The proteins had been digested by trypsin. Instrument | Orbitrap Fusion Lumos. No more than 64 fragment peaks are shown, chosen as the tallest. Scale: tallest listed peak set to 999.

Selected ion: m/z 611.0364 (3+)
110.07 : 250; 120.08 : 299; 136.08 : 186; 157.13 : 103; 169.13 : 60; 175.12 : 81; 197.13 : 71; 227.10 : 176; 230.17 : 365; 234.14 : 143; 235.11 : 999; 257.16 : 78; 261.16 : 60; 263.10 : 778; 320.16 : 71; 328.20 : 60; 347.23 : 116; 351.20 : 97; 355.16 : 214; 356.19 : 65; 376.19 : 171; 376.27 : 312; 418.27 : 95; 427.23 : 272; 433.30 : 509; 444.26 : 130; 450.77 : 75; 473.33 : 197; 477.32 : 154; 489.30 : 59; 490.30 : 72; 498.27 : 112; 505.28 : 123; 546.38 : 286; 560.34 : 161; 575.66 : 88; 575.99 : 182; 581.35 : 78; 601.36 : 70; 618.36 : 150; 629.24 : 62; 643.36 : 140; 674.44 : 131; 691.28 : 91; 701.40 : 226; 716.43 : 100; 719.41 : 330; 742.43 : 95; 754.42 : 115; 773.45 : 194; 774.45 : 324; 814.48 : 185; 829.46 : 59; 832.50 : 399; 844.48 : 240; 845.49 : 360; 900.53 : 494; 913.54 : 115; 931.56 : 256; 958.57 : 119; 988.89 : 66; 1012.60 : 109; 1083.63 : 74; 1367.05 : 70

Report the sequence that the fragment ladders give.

The precursor ion (m/z 611.0364, charge 3+) has a neutral mass of 1830.087 Da.

y ladder as read from the C-terminus, with water plus a proton (19.018) as the base:
y1 376.27: +357.25 = K(+229.16)
y2 433.30: +57.03 = G
y3 546.38: +113.08 = L/I
y4 674.44: +128.06 = Q
y6 900.53: +226.09 = perhaps E + P (order unknown)
Interval from the last y ion to the full peptide (MH+): 930.56 = a gap (residues unknown)

Reading the b ions from the N-terminus, with a proton (1.007) as the start:
b 505.28: +504.27 = perhaps F + Q, or M(+15.99) + Q, after taking off the terminal +229.16 (order unknown)
b 618.36: +113.08 = L/I
b 719.41: +101.05 = T
b 832.50: +113.09 = L/I
b 931.56: +99.06 = V

What the steps support is [504.27]LTLV[226.09]QLGK(+229.16); they leave the rest open. Each L may be isoleucine.

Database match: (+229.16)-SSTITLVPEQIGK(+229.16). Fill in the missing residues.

504.27 Da is (+229.16)-SST, whose residues add up to 504.275.
226.09 Da is PE, whose residues add up to 226.095.
Calculated mass 1830.087 Da; observed 1830.087 Da.

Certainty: 99%
Fragment annotation: 230.17 = tag ion, 355.16 = internal PEQ, 376.27 = y1, 433.30 = y2, 450.77 = y6²⁺, 505.28 = b3, 546.38 = y3, 618.36 = b4, 674.44 = y4, 701.40 = b5-H2O, 719.41 = b5, 814.48 = b6-H2O, 832.50 = b6, 900.53 = y6, 931.56 = b7